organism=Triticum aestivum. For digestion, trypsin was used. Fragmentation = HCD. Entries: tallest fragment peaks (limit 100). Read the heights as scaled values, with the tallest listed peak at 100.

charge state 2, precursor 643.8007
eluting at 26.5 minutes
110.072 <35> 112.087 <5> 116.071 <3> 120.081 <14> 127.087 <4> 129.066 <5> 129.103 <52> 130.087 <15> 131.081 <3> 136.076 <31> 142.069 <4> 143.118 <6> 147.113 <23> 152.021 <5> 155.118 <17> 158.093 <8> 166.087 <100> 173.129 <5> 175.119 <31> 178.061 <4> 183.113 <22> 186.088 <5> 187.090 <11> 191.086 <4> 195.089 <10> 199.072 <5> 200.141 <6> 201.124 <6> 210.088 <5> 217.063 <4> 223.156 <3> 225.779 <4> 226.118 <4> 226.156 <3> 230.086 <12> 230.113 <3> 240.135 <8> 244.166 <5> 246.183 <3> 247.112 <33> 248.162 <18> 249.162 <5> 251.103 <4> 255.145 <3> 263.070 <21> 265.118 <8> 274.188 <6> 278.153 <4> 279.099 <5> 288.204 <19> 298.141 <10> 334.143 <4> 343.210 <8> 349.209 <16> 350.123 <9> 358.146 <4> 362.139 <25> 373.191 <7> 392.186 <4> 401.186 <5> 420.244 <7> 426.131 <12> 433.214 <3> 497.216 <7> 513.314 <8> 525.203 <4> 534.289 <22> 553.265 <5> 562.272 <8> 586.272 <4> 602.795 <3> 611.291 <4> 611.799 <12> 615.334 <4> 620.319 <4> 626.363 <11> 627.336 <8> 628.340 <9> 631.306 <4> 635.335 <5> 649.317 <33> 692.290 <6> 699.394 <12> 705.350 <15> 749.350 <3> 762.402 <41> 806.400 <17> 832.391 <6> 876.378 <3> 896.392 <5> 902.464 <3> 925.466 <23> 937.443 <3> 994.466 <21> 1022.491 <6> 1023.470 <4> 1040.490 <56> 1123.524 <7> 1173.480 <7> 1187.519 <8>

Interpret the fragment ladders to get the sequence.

Precursor record: m/z 643.8007 | charge 2+ | neutral mass 1285.587 Da.

The y series is read from the C-terminus and starts from water plus a proton (19.018):
y1 147.113: +128.095 = K
y2 248.162: +101.049 = T
y3 349.209: +101.047 = T
y4 420.244: +71.035 = A
y5 534.289: +114.045 = N
y6 649.317: +115.028 = D
y7 762.402: +113.085 = L/I
y8 925.466: +163.064 = Y
y9 1040.490: +115.024 = D
y10 1187.519: +147.029 = M(+15.99)
Delta (MH+ - last y): 99.08 = V

The b-ion series, read from the N-terminus, with a start of 1.007 (one proton):
b2 247.112: +246.105 = maybe M(+15.99) + V; order not shown
b3 362.139: +115.027 = D
b4 525.203: +163.064 = Y

The spectrum matches VM(ox)DYLDNATTK, whose calculated mass is 1285.586 Da. Telling L from I takes more than these masses.

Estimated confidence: 99%
Peaks accounted for: y1 = 147.11; y2 = 248.16; y3 = 349.21; y4 = 420.24; y5 = 534.29; y6 = 649.32; y7 = 762.40; y8 = 925.47; y9 = 1040.49; y10 = 1187.52; b2 = 247.11; b3 = 362.14; b4 = 525.20; y1-H2O = 129.10; y1-NH3 = 130.09; y6-H2O = 631.31; y7-NH3++ = 373.19; y9-NH3 = 1023.47; y10-CH4SO = 1123.52; b2-CH4SO = 183.11; b3-CH4SO = 298.14; a3 = 334.14; precursor-CH4SO++ = 611.80; internal M(ox)DY = 426.13; imm(Y) = 136.08